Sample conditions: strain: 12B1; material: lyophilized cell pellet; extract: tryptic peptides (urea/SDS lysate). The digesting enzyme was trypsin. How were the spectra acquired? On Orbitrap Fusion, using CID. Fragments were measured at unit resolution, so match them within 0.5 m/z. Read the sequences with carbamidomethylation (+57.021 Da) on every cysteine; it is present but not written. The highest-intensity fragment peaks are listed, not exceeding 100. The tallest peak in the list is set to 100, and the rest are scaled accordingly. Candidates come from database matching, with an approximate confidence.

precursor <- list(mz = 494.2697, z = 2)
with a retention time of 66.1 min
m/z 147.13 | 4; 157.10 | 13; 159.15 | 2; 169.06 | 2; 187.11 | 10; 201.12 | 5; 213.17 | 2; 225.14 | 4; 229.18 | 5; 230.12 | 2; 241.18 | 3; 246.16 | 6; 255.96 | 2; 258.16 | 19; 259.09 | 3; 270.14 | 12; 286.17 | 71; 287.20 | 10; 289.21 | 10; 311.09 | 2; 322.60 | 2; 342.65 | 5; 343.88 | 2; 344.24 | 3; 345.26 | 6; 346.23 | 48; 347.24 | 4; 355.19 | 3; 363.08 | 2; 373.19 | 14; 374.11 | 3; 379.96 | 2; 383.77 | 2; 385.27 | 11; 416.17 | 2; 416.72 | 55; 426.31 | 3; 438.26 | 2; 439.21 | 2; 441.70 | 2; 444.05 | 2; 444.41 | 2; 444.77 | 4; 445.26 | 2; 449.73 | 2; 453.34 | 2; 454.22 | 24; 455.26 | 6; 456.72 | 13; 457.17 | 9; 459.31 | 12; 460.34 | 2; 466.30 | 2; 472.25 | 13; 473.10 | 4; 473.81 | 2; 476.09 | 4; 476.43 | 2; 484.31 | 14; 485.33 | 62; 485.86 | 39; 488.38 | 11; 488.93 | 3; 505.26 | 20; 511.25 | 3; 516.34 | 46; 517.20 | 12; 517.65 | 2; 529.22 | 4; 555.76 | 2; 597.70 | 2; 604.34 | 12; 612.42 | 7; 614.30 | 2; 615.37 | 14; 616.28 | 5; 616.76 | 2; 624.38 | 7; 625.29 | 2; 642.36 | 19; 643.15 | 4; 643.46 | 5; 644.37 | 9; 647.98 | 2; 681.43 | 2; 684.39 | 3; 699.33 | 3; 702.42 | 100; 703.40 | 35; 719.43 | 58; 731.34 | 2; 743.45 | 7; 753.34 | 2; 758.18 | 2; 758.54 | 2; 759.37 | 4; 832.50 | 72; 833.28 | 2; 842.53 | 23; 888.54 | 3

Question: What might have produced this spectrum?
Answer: VWSVGIGGRG (confident)

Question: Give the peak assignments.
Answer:
a2 258.16
b2 286.17
y3 289.21
a3 345.26
y4 346.23
b3-H2O 355.19
b3 373.19
b3 isotope 374.11
y9²⁺ 444.77
b4-H2O 454.22
y5 459.31
y5 isotope 460.34
b4 472.25
b4 isotope 473.10
p-H2O²⁺ 485.33
b5-H2O 511.25
y6 516.34
y6 isotope 517.20
b5 529.22
y7 615.37
y7 isotope 616.28
b6-H2O 624.38
b6-H2O isotope 625.29
b6 642.36
y8-H2O 684.39
b7 699.33
y8 702.42
y8 isotope 703.40
y9 888.54

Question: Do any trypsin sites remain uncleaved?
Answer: 1 in total, after R9.

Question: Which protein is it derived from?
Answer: Guanine nucleotide-binding protein subunit beta-like protein (AB1Y20_019284, A0AB34JS27), residues 308 to 317.

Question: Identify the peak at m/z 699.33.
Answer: The peak at m/z 699.33 belongs to b7, i.e. the first 7 residues (VWSVGIG), charge 1+.